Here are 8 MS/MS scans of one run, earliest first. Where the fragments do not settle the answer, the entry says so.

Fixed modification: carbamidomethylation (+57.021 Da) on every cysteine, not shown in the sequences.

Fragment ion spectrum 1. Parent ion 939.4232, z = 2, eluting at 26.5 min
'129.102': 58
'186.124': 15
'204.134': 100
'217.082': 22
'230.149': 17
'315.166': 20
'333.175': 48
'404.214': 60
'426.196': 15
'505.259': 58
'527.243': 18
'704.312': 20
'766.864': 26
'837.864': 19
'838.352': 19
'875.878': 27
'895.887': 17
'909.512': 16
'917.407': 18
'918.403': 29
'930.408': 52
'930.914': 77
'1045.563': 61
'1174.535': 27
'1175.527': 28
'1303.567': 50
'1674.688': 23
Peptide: SEETKENEGFTVTAEGK + a sodium ion in place of a proton (+21.982 Da) (site open) (prob. 0.90)
Assigned peaks: y2 at 204.134 | y3 at 333.175 | y4 at 404.214 | y5 at 505.259 | y11 at 1174.535 | y12 at 1303.567 | y14^2+ at 766.864 | b2 at 217.082 | b6 at 704.312 | b15 at 1674.688 | b15^2+ at 837.864 | y1-H2O at 129.102 | y2-H2O at 186.124 | y3-H2O at 315.166 | p-H2O^2+ at 930.408 | p-NH3^2+ at 930.914 | internal TK at 230.149

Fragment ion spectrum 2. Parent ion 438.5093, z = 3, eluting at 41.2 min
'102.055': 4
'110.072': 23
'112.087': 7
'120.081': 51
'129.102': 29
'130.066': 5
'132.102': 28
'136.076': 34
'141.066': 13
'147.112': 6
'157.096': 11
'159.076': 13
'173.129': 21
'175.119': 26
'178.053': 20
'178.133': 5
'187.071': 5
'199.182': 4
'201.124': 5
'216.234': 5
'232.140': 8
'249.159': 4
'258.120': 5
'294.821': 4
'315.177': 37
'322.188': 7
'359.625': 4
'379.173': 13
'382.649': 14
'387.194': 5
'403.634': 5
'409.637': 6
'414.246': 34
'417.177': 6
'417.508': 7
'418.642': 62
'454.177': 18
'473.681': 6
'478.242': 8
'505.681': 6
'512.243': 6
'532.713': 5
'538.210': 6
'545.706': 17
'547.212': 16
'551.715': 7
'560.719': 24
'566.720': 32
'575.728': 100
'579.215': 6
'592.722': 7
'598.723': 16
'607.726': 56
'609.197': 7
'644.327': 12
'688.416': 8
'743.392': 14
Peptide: VGFYESDVM[+15.9949]GR with a calcium ion in place of two protons (+37.947 Da); the site is not settled (prob. 0.90)
Assigned peaks: y1 at 175.119 | y2 at 232.140 | y3 at 379.173 | y4 at 478.242 | y6^2+ at 359.625 | y8^2+ at 505.681 | y9^2+ at 579.215 | y10^2+ at 607.726 | b2 at 157.096 | y3-CH4SO at 315.177 | y4-CH4SO at 414.246 | y8-CH4SO^2+ at 473.681 | y9-CH4SO^2+ at 547.212 | y10-CH4SO^2+ at 575.728 | y10-H2O^2+ at 598.723 | a2 at 129.102 | p-CH4SO^3+ at 417.177 | Imm-E at 102.055 | Imm-R-NH3 at 112.087 | Imm-F at 120.081 | Imm-Y at 136.076 | p-CH4SO^3+ 13C at 417.508

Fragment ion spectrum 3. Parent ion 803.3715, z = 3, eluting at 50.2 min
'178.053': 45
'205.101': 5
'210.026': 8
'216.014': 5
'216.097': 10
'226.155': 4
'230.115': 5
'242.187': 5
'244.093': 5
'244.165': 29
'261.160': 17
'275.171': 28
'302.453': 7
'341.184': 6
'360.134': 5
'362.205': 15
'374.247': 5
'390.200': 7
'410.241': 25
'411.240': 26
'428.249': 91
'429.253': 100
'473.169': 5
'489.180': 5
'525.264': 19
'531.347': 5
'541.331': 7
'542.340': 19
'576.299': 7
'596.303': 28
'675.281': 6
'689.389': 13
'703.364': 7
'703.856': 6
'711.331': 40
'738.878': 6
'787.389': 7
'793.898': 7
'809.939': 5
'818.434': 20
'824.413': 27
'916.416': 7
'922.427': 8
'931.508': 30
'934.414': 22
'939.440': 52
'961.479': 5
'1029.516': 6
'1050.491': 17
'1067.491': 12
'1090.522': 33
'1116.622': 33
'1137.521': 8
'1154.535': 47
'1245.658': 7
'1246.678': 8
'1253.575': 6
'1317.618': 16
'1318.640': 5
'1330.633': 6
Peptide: LKTQFN[+0.9840]NNEYSQDLDAYNTK as its M+1 isotope (prob. 0.70); else LKTQ[+0.9840]FNNNEYSQDLDAYNTK as its M+1 isotope (prob. 0.20)
Assigned peaks for the leading candidate: y3 at 362.205 | y4 at 525.264 | y5 at 596.303 | y6 at 711.331 | y7 at 824.413 | y8 at 939.440 | y9 at 1067.491 | y10 at 1154.535 | y11 at 1317.618 | b2 at 242.187 | b8 at 961.479 | b9 at 1090.522 | b10 at 1253.575 | y8-NH3 at 922.427 | y9-NH3 at 1050.491 | y10-NH3 at 1137.521

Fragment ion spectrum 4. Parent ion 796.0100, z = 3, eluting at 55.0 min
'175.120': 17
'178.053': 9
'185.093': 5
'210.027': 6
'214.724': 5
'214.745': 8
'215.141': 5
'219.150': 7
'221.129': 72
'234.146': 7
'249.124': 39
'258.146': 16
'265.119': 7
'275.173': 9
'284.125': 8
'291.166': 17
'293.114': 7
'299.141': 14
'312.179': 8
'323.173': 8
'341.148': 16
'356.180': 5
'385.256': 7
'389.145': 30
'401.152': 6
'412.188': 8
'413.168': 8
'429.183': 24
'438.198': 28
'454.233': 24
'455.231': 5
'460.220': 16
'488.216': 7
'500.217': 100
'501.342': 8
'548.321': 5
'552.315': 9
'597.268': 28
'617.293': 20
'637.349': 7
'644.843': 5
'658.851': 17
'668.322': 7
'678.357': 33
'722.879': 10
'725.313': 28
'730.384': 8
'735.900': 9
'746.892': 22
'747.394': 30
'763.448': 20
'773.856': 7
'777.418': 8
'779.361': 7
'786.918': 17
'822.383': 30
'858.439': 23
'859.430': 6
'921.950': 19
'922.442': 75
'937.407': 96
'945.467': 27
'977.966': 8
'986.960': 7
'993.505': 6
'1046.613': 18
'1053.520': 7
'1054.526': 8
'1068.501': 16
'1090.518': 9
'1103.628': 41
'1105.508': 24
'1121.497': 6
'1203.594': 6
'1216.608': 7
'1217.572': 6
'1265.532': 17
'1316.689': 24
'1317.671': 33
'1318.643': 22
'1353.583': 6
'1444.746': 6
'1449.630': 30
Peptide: M[+15.9949]LAD[-18.0106]APPQDPSCCSGALYYGSK (prob. 0.85)
Chemical formula: C101H152N26O35S3
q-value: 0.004
Assigned peaks: y2 at 234.146 | y3 at 291.166 | y4 at 454.233 | y5 at 617.293 | y6 at 730.384 | y8 at 858.439 | y9 at 945.467 | y10 at 1105.508 | y11 at 1265.532 | y13 at 1449.630 | y13^2+ at 725.313 | b4 at 429.183 | b5 at 500.217 | b6 at 597.268 | b8 at 822.383 | b9 at 937.407 | b11 at 1121.497 | internal PPQ at 323.173 | internal PQD at 341.148 | internal PPQD at 438.198

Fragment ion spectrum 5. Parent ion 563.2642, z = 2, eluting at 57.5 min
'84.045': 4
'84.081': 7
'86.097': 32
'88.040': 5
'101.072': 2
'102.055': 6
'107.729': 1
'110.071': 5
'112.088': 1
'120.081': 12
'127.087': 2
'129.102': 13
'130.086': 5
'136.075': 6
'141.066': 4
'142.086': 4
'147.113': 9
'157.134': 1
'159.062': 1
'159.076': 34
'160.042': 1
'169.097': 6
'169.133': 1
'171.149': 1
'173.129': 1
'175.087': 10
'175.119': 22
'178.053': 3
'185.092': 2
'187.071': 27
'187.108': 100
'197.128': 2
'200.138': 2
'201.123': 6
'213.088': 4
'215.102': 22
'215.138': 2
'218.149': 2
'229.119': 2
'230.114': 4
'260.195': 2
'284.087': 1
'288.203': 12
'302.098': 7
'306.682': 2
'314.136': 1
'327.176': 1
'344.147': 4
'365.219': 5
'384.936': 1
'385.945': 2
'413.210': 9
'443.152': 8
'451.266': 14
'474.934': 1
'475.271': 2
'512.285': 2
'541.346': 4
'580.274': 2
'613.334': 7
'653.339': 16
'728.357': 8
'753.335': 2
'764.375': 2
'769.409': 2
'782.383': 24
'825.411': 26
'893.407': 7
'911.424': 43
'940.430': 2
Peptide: DVEEW[+15.9949]YIR (prob. 0.90)
Chemical formula: C51H72N12O17
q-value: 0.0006
Assigned peaks: y1 at 175.119 | y2 at 288.203 | y3 at 451.266 | y4 at 653.339 | y4^2+ at 327.176 | y5 at 782.383 | y6 at 911.424 | b2 at 215.102 | b3 at 344.147 | y5-H2O at 764.375 | y6-H2O at 893.407 | a1 at 88.040 | a2 at 187.108 | internal VE-CO at 201.123 | internal VE at 229.119 | Imm-E-H2O at 84.045 | Imm-L/I at 86.097 | Imm-E at 102.055 | Imm-R-NH3 at 112.088 | Imm-Y at 136.075

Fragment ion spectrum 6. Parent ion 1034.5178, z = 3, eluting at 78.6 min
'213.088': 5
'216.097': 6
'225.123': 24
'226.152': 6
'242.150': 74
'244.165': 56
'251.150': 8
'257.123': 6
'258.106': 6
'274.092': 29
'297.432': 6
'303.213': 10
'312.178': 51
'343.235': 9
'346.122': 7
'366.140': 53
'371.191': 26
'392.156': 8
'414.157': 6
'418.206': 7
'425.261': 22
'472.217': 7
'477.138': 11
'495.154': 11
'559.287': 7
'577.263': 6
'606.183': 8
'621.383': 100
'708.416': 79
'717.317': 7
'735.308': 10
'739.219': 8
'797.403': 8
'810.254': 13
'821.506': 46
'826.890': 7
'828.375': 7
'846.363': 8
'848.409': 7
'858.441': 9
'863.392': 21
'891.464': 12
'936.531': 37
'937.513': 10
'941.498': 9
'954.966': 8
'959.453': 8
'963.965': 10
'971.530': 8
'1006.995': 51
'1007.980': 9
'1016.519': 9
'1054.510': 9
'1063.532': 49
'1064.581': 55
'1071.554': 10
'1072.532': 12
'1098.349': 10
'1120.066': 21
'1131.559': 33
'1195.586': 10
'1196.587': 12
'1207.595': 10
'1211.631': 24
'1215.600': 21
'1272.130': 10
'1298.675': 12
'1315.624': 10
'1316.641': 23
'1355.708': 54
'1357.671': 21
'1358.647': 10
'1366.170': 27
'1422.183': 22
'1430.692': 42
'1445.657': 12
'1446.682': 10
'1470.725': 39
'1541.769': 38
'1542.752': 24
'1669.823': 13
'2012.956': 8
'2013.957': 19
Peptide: LQETSNW[+3.9949]LLSQQQADGSFQDLSPVIHR (prob. 0.85)
Chemical formula: C134H209N39O46
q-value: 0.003
Assigned peaks: y2 at 312.178 | y3 at 425.261 | y5 at 621.383 | y6 at 708.416 | y7 at 821.506 | y8 at 936.531 | y9 at 1064.581 | y10 at 1211.631 | y11 at 1298.675 | y12 at 1355.708 | y13 at 1470.725 | y14 at 1541.769 | y15 at 1669.823 | y18 at 2012.956 | y18^2+ at 1006.995 | y19^2+ at 1063.532 | y20^2+ at 1120.066 | y22^2+ at 1272.130 | y24^2+ at 1366.170 | y25^2+ at 1430.692 | b2 at 242.150 | b3 at 371.191 | b7 at 863.392 | y15-NH3^2+ at 826.890 | y17-NH3^2+ at 954.966 | y19-H2O^2+ at 1054.510 | y24-NH3^2+ at 1357.671 | y25-NH3^2+ at 1422.183 | b2-NH3 at 225.123 | b7-NH3 at 846.363 | b8-NH3 at 959.453 | b9-H2O at 1071.554 | b9-NH3 at 1072.532 | b13-H2O at 1542.752 | internal SQ at 216.097 | internal IH at 251.150 | internal QQ at 257.123 | internal QE at 258.106 | internal SNW[+3.9949] at 392.156 | internal NW[+3.9949]L at 418.206 | internal SQQQ at 472.217 | y18 13C at 2013.957

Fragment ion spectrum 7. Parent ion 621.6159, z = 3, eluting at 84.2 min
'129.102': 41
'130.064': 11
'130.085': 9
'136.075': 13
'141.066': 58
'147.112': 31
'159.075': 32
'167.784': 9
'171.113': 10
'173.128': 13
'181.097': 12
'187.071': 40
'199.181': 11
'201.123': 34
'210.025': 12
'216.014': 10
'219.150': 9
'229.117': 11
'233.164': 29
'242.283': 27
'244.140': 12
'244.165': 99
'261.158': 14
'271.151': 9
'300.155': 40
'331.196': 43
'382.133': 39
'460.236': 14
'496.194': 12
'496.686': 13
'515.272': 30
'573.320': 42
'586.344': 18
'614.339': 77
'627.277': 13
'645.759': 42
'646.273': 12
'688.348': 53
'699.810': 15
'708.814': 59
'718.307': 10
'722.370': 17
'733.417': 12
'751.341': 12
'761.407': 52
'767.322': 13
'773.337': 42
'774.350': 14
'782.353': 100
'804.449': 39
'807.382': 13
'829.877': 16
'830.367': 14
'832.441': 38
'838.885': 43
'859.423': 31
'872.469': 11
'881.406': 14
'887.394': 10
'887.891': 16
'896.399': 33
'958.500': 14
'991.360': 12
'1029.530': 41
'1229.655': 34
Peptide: ADLFYDVEALDLESPK plus a calcium ion in place of two protons (+37.947 Da), site not determined (prob. 0.90)
Assigned peaks: y1 at 147.112 | y2 at 244.165 | y3 at 331.196 | y4 at 460.236 | y5 at 573.320 | y6 at 688.348 | y8 at 872.469 | y11^2+ at 627.277 | y12^2+ at 708.814 | y13^2+ at 782.353 | y14^2+ at 838.885 | y15^2+ at 896.399 | b2 at 187.071 | b3 at 300.155 | b8 at 991.360 | y1-H2O at 129.102 | y1-NH3 at 130.085 | y12-H2O^2+ at 699.810 | y13-H2O^2+ at 773.337 | y14-H2O^2+ at 829.877 | y14-NH3^2+ at 830.367 | y15-H2O^2+ at 887.394 | y15-NH3^2+ at 887.891 | a2 at 159.075 | internal DL-CO at 201.123 | internal DL at 229.117 | internal LF-CO at 233.164 | internal LF at 261.158 | Imm-Y at 136.075

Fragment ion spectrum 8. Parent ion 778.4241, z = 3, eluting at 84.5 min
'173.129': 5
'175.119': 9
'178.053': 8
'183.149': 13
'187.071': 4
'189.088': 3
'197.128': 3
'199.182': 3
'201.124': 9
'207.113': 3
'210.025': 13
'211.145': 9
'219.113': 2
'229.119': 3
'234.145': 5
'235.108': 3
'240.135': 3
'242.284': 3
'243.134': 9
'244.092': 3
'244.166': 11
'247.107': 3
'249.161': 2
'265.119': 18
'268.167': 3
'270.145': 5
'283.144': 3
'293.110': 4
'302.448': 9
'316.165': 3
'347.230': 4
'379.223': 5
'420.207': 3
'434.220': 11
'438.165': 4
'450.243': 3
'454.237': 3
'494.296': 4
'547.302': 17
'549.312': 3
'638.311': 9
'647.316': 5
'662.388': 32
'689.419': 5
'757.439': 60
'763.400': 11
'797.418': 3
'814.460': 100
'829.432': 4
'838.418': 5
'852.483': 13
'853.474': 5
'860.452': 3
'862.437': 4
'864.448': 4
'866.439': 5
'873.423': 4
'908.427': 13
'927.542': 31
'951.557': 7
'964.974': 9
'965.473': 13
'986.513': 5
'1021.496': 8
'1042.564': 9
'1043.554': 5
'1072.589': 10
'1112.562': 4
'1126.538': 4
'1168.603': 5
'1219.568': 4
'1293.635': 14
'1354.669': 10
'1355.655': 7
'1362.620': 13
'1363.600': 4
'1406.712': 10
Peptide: STVDQVKDLYSGLIGPLIVCR (prob. 0.99)
Chemical formula: C103H173N27O32S
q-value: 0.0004
Termini: one end was not made by the enzyme
Assigned peaks: y1 at 175.119 | y3 at 434.220 | y4 at 547.302 | y6 at 757.439 | y6^2+ at 379.223 | y7 at 814.460 | y8 at 927.542 | y15^2+ at 852.483 | b2 at 189.088 | b8 at 873.423 | b9 at 986.513 | b12 at 1293.635 | b12^2+ at 647.316 | b13 at 1406.712 | b3-H2O at 270.145 | b11-NH3 at 1219.568 | b12-H2O^2+ at 638.311 | internal TV-CO at 173.129 | internal PL-CO at 183.149 | internal TV at 201.124 | internal PL at 211.145 | internal DL at 229.119 | internal DQ at 244.092 | internal IGP at 268.167

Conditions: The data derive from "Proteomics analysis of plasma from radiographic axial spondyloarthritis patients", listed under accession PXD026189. The analysed material came from Homo sapiens. Sample conditions: material: depleted plasma; time: baseline; treatment: none (pre-treatment); clinical group: axial spondyloarthritis, non-responder. The enzyme used for digestion was trypsin. Measured on Q Exactive HF.